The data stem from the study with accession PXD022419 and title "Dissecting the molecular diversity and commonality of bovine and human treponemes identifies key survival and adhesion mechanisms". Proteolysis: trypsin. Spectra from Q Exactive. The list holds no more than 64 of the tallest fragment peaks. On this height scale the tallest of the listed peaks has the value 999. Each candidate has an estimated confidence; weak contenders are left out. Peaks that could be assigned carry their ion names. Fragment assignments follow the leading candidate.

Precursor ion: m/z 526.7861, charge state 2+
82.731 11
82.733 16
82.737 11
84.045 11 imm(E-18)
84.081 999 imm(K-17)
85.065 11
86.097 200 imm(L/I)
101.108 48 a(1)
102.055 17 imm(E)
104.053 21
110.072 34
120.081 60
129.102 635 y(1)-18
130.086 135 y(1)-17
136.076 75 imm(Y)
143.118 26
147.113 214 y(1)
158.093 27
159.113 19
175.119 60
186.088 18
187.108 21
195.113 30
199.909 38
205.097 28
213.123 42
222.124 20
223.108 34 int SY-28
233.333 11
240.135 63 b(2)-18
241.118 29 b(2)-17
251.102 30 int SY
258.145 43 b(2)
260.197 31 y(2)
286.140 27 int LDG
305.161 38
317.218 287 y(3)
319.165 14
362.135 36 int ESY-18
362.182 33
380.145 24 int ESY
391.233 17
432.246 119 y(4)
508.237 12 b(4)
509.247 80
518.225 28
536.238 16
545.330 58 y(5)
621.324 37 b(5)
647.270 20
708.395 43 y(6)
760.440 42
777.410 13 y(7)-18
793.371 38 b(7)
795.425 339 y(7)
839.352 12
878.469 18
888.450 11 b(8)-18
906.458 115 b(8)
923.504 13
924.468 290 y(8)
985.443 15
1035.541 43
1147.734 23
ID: KESYLDGLK, probability 0.99
PTMs: none
Formula: C47H77N11O16
Theoretical neutral mass: 1051.5550 Da
Mass error: +2.5 ppm
Share of listed intensity explained: 81%
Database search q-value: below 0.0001
Stretches of unproven order: none